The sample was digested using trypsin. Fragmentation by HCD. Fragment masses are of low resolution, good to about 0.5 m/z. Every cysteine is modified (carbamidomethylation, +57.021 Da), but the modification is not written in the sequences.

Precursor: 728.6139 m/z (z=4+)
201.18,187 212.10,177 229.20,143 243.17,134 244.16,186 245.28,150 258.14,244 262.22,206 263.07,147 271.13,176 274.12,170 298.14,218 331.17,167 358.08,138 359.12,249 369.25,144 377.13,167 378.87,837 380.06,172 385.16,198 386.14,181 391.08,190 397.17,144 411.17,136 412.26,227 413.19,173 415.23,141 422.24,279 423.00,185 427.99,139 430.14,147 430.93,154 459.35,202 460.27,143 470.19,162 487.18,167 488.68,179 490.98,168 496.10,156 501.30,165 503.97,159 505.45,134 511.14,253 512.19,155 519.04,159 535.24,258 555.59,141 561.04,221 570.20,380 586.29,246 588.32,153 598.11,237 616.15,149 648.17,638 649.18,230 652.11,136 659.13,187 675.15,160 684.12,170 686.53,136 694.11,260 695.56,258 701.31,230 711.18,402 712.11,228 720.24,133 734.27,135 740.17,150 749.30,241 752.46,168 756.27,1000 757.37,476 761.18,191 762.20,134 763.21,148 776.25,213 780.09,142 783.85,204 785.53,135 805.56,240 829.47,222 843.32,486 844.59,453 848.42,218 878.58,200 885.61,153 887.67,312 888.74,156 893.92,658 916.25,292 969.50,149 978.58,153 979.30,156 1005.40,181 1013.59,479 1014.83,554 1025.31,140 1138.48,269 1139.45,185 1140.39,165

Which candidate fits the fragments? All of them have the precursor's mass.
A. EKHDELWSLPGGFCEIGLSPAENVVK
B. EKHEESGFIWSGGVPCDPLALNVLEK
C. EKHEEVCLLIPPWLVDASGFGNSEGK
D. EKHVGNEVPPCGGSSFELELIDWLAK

Choose A, EKHDELWSLPGGFCEIGLSPAENVVK.

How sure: 0.99
Matched peaks: b2 258.14, b3-H2O or b6^2+ 377.13, y7^2+ 378.87, y4 459.35, b9^2+ or y5-H2O 570.20, y5 588.32, y6 659.13, b6-H2O 734.27, y7 756.27, y7 M+1 757.37, y8 843.32, y17^2+ 887.67, b17^2+ or y19-H2O^2+ 978.58, y10 1013.59, b8 1025.31, b9 1138.48, b9 M+1 1139.45